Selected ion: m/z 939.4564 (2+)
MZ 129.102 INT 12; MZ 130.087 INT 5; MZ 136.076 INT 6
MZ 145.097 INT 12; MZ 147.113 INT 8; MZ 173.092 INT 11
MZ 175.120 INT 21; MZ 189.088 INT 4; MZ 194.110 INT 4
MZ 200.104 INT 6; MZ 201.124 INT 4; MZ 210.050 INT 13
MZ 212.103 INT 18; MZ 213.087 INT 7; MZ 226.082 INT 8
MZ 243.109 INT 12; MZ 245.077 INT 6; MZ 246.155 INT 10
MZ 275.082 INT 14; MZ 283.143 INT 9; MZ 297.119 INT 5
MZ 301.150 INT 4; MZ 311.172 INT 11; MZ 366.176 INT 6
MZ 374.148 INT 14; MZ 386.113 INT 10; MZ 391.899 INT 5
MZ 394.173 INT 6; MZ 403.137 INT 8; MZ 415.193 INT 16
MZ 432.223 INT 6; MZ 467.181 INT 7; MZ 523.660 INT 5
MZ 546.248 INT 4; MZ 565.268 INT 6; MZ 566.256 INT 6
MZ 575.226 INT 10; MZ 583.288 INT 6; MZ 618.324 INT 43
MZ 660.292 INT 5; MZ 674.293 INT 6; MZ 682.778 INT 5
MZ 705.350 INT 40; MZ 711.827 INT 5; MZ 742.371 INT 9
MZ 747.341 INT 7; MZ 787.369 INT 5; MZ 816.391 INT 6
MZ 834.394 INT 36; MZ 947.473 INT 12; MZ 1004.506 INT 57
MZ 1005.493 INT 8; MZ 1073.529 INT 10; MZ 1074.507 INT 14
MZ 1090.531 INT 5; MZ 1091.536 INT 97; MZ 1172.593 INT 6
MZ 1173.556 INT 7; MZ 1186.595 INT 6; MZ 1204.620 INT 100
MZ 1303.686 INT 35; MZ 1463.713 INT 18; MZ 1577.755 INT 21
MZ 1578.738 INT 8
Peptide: TAQNC[+57.0215]VLSGIESPSTSAR
How sure: 0.99
Error: +1.8 ppm
Share of listed intensity explained: 75%
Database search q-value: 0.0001
Protein's organism: Caenorhabditis elegans
Residues whose order the peaks leave open: T1-A2, P13-S16
Peak identities:
145.097: a2
173.092: b2
175.120: y1
189.088: int. ST
200.104: int. AQ
201.124: int. LS
243.109: int. QN
246.155: y2
275.082: int. NC[+57.0215]
283.143: b3-H2O
301.150: b3
374.148: int. NC[+57.0215]V
403.137: int. QNC[+57.0215]
415.193: b4
575.226: b5
618.324: y6
674.293: b6
705.350: y7
787.369: b7
816.391: y8-H2O
834.394: y8
947.473: y9
1004.506: y10
1073.529: y11-H2O
1074.507: y11-NH3
1091.536: y11
1173.556: b11
1186.595: y12-H2O
1204.620: y12
1303.686: y13
1463.713: y14
1577.755: y15

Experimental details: The study covers Caenorhabditis elegans and Homo sapiens. The proteins underwent trypsin digestion. The mass spectrometer used was Q Exactive HF, with HCD as the fragmentation method.